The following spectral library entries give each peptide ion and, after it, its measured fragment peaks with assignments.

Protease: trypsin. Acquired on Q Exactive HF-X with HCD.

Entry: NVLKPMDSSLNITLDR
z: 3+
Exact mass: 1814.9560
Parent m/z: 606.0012
ProductMz & INTENSITY & Ion \\
120.083 & 12.9 &  \\
127.088 & 5.2 &  \\
129.104 & 37.0 &  \\
136.078 & 19.6 &  \\
141.104 & 9.6 &  \\
157.136 & 14.3 &  \\
169.100 & 11.0 &  \\
173.131 & 5.6 &  \\
175.121 & 44.7 & y1 \\
185.131 & 14.3 &  \\
186.126 & 88.6 & a2 \\
191.121 & 13.4 &  \\
200.142 & 12.9 & int(LN-CO) \\
201.108 & 5.5 &  \\
209.132 & 6.4 &  \\
214.121 & 47.4 & b2 \\
219.116 & 14.0 &  \\
228.137 & 13.1 & int(LN) \\
235.111 & 8.4 &  \\
242.153 & 10.5 &  \\
242.190 & 13.9 & int(LK) \\
273.124 & 5.9 & y2-NH3 \\
290.150 & 9.8 & y2 \\
300.923 & 6.1 &  \\
327.206 & 19.0 & b3 \\
337.158 & 4.2 &  \\
344.132 & 10.6 & int(PMD) \\
382.181 & 26.3 &  \\
403.236 & 26.9 & y3 \\
431.167 & 4.6 & int(PMDS) \\
453.218 & 19.9 &  \\
477.746 & 4.6 & b9-H2O++ \\
500.189 & 4.6 &  \\
504.284 & 100.0 & y4 \\
617.370 & 41.4 & y5 \\
627.348 & 7.1 &  \\
629.376 & 10.1 &  \\
644.345 & 70.1 &  \\
645.347 & 73.8 &  \\
672.345 & 5.2 & y12-H2O++ \\
672.838 & 6.5 & y12-NH3++ \\
681.348 & 14.3 & y12++ \\
714.386 & 14.0 & y6-NH3 \\
723.361 & 6.2 &  \\
731.415 & 87.7 & y6 \\
741.366 & 8.9 &  \\
742.369 & 9.2 &  \\
757.446 & 5.3 &  \\
758.436 & 11.0 &  \\
759.379 & 9.3 &  \\
798.429 & 6.4 & b7 \\
828.468 & 8.5 &  \\
829.470 & 14.4 &  \\
844.499 & 12.1 & y7 \\
931.527 & 4.4 & y8 \\
950.584 & 5.7 &  \\
951.584 & 15.4 &  \\
954.480 & 16.3 & b9-H2O \\
972.494 & 18.0 & b9 \\
986.505 & 7.7 &  \\
992.533 & 11.3 &  \\
1133.590 & 4.7 & y10 \\
1199.625 & 8.4 & b11 \\
1361.698 & 8.3 & y12 \\
ID confidence: 99%

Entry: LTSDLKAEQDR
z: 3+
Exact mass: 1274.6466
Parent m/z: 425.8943
ProductMz & INTENSITY & Ion \\
101.073 & 11.6 & imm. Q \\
102.057 & 6.8 & imm. E \\
110.073 & 7.8 &  \\
129.104 & 43.7 &  \\
136.064 & 10.2 &  \\
136.077 & 8.8 &  \\
142.125 & 8.8 &  \\
143.120 & 14.7 &  \\
152.110 & 6.0 &  \\
155.084 & 52.1 &  \\
169.136 & 26.4 &  \\
171.079 & 4.7 &  \\
171.115 & 6.3 &  \\
173.131 & 18.7 &  \\
175.121 & 36.6 & y1 \\
187.111 & 20.5 &  \\
187.147 & 100.0 & a2 \\
189.089 & 5.3 &  \\
197.131 & 9.3 & b2-H2O \\
201.126 & 4.7 &  \\
215.142 & 23.1 & b2 \\
216.870 & 17.1 &  \\
217.141 & 27.4 &  \\
270.150 & 6.1 &  \\
271.645 & 5.9 &  \\
279.155 & 6.9 &  \\
284.126 & 5.7 &  \\
286.154 & 10.2 &  \\
297.161 & 6.7 &  \\
300.945 & 22.9 &  \\
303.144 & 22.5 &  \\
303.182 & 62.3 &  \\
304.116 & 6.8 & int(TSD) \\
373.702 & 7.6 & y6++ \\
374.197 & 4.6 &  \\
387.229 & 4.9 &  \\
416.268 & 12.2 &  \\
418.757 & 5.8 &  \\
418.818 & 5.9 &  \\
430.243 & 14.3 & y7++ \\
473.290 & 54.1 &  \\
487.758 & 5.8 & y8++ \\
499.257 & 5.3 &  \\
510.245 & 5.0 &  \\
530.264 & 5.5 &  \\
531.273 & 23.6 & y9++ \\
541.281 & 18.2 &  \\
567.286 & 6.5 &  \\
570.301 & 6.4 &  \\
573.299 & 9.0 &  \\
581.798 & 14.2 & y10++ \\
585.293 & 8.1 &  \\
588.319 & 20.9 &  \\
605.279 & 21.4 &  \\
609.305 & 5.8 &  \\
618.289 & 28.6 & y5 \\
637.311 & 8.2 &  \\
689.367 & 12.5 &  \\
712.346 & 9.4 &  \\
746.385 & 10.1 & y6 \\
859.410 & 8.4 &  \\
888.421 & 8.4 &  \\
905.438 & 6.4 &  \\
906.443 & 7.4 &  \\
ID confidence: 95%